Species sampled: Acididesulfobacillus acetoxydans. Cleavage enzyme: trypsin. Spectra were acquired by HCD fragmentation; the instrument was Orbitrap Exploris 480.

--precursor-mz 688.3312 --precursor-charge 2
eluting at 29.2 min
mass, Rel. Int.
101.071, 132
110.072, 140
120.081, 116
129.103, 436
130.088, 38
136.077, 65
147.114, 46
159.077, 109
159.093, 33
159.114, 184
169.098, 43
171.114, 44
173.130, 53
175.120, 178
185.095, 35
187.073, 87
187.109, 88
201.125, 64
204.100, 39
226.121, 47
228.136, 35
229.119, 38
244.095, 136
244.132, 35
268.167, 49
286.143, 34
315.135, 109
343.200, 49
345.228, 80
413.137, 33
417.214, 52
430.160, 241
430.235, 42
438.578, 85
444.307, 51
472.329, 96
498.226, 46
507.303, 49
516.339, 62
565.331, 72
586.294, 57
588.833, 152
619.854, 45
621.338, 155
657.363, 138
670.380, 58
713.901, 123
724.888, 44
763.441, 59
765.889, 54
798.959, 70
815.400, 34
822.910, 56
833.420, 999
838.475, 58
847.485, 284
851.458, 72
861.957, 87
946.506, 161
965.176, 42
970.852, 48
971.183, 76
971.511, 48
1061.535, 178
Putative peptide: DAQDLPDFEGLR (99%)
Formula: C59H90N16O22; Precursor mass error: +4.6 ppm; Share of listed intensity explained: 46%; Bond coverage: 7 of 11; Protein: AIR synthase related protein, C-terminal domain (DEACI_1918, A0A8S0WNE0); Position in protein: 902-913; Taxon: Acididesulfobacillus acetoxydans; Stretches of unproven order: D1-A2, P6-D7, F8-E9, G10-L11
Marked peaks: y7 833.42, b4 430.16, y9 1061.54, y1 175.12, y8 946.51, y5 621.34, int(QD) 244.10, Q immonium 101.07, F immonium 120.08, a2 159.08, b3 315.14, b2 187.07, y3 345.23, int(DL-CO) 201.13, y10-H2O^2 586.29, y7^2 417.21, int(GL) 171.11, int(DL) 229.12, b4-NH3 413.14